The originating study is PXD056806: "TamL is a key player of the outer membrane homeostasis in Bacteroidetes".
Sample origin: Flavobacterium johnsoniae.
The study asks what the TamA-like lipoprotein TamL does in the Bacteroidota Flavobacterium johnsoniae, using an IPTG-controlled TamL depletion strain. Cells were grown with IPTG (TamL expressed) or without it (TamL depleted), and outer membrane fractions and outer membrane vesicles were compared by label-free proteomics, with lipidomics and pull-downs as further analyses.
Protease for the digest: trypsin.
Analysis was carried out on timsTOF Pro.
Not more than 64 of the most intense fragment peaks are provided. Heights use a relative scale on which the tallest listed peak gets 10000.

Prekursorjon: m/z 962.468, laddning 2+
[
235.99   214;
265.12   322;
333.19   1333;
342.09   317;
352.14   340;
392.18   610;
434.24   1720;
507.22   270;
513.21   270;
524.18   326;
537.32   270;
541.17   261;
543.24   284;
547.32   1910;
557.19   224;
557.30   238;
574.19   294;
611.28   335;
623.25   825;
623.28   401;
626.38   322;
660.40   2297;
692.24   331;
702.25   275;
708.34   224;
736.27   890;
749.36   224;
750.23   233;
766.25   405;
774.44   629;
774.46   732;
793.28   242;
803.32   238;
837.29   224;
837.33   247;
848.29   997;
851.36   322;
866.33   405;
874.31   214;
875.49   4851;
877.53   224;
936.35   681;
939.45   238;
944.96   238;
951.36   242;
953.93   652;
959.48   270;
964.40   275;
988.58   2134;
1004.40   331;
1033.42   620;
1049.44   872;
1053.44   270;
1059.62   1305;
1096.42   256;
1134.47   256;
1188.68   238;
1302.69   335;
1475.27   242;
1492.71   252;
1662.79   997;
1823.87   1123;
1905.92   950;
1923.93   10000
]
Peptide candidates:
- VYEDDNEAITNLITSAR (confidence 0.99)
Elemental formula: C81H130N22O32 | Calculated monoisotopic mass: 1922.9222 Da | Share of listed intensity explained: 65% | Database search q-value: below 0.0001 | Order not shown by the fragments: V1-E3, S15-R17
Peak labels: 333.19 = y3+; 392.18 = b3+; 434.24 = y4+; 507.22 = b4+; 547.32 = y5+; 660.40 = y6+; 736.27 = b6+; 774.44 = y7+; 848.29 = b7-NH3+; 875.49 = y8+; 936.35 = b8+; 988.58 = y9+; 1049.44 = b9+; 1059.62 = y10+; 1188.68 = y11+; 1302.69 = y12+; 1923.93 = prec+